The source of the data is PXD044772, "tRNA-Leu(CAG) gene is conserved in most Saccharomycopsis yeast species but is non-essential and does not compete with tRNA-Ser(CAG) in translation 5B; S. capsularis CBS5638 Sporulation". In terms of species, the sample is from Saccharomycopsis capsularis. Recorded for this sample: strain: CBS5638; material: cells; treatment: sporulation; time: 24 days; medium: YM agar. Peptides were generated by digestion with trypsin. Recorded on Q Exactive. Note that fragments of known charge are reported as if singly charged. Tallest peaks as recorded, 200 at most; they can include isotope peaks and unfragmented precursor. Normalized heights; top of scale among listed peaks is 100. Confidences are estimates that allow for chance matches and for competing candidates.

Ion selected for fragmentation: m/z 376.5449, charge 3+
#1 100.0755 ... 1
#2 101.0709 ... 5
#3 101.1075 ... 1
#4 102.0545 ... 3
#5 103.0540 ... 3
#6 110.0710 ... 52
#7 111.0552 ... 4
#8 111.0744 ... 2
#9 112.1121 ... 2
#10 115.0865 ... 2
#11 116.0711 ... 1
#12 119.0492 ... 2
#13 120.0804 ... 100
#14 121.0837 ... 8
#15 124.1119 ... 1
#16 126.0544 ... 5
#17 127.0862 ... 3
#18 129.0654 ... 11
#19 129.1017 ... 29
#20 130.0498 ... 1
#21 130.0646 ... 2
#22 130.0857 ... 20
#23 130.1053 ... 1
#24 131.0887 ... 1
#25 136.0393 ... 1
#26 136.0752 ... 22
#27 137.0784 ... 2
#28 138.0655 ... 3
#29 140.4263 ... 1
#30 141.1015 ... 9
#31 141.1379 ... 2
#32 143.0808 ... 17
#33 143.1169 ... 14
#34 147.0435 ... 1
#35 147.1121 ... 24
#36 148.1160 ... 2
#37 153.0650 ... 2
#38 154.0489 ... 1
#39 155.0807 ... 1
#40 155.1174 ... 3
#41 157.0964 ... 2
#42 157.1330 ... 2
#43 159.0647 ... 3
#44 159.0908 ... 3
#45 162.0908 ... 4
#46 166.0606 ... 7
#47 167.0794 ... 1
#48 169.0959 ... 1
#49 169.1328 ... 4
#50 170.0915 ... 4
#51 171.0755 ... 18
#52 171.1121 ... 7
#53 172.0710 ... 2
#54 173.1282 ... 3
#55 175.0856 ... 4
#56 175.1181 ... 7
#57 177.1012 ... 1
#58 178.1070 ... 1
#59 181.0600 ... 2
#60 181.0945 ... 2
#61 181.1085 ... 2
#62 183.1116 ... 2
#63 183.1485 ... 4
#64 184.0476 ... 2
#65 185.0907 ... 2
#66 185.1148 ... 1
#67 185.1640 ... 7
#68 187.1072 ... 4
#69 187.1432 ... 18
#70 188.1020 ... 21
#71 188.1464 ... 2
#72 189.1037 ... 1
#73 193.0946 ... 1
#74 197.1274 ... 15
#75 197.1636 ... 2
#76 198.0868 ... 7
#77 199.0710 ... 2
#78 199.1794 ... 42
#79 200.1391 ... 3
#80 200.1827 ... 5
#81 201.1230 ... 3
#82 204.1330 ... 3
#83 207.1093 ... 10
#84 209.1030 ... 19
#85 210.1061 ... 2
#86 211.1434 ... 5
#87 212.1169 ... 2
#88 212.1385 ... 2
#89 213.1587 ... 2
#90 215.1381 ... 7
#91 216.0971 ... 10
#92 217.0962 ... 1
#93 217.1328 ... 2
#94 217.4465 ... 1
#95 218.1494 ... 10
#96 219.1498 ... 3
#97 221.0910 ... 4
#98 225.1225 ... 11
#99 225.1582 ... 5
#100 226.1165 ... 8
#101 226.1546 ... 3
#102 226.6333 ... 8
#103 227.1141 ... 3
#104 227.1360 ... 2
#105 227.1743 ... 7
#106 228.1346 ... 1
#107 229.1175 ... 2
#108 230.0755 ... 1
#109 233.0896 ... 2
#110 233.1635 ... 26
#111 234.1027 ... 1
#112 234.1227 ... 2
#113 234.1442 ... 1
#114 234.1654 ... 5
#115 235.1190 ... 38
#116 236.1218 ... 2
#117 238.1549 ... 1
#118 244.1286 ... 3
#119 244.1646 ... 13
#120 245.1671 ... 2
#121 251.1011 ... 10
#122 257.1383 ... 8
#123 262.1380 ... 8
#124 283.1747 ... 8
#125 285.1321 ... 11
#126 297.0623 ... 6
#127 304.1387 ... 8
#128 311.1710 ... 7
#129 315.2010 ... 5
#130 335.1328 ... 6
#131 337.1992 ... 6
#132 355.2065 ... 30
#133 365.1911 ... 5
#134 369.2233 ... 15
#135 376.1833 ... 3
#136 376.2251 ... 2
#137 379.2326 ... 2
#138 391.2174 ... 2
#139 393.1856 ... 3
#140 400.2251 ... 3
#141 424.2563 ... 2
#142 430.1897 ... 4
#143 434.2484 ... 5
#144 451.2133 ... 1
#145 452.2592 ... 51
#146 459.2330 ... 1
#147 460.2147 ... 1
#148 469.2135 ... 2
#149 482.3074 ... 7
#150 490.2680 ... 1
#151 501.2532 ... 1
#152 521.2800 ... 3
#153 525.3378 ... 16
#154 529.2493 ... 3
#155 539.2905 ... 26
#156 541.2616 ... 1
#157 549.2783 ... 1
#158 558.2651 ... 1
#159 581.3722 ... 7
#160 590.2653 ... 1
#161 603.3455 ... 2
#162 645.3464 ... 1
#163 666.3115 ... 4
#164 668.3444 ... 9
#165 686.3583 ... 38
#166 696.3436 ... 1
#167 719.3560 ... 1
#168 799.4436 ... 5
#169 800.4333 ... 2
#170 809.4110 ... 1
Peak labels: imm F = 120.0804; imm H = 110.0710; y4 = 452.2592; internal LL-CO = 199.1794; y6 = 686.3583; internal PH = 235.1190; y3 = 355.2065; y1-H2O = 129.1017; y5 = 539.2905; y1 = 147.1121; a2 = 188.1020; y1-NH3 = 130.0857; internal HA = 209.1030; internal TL-CO = 187.1432; internal TL-H2O = 197.1274; b2 = 216.0971; y2 = 218.1494; y6-H2O = 668.3444; imm F+i = 121.0837; y4²⁺ = 226.6333; b3-H2O = 311.1710; internal LL = 227.1743; internal TL = 215.1381; b2-H2O = 198.0868; y3-H2O = 337.1992; y4-H2O = 434.2484; internal LL-CO+i = 200.1827; y7 = 799.4436; internal SPHA = 393.1856; y7²⁺ = 400.2251; y2-NH3 = 201.1230; y5-H2O = 521.2800; y2-H2O = 200.1391; internal HA+i = 210.1061; internal PH+i = 236.1218; internal SP = 185.0907; imm H+i = 111.0744; internal HA-CO = 181.1085; y4²⁺+i = 227.1360; internal FSPH = 469.2135; y7-H2O²⁺ = 391.2174; y1+i = 148.1160; internal SP-CO = 157.0964; b2-NH3 = 199.0710; b4-H2O = 424.2563; internal TL-CO+i = 188.1464; y1-NH3+i = 131.0887; y3²⁺ = 178.1070; a2+i = 189.1037; imm K = 101.1075; internal SP-H2O = 167.0794
Rank 1: NTLLFSPHAK (confidence 0.99)
Formula: C52H82N14O14
Intensity explained: 57%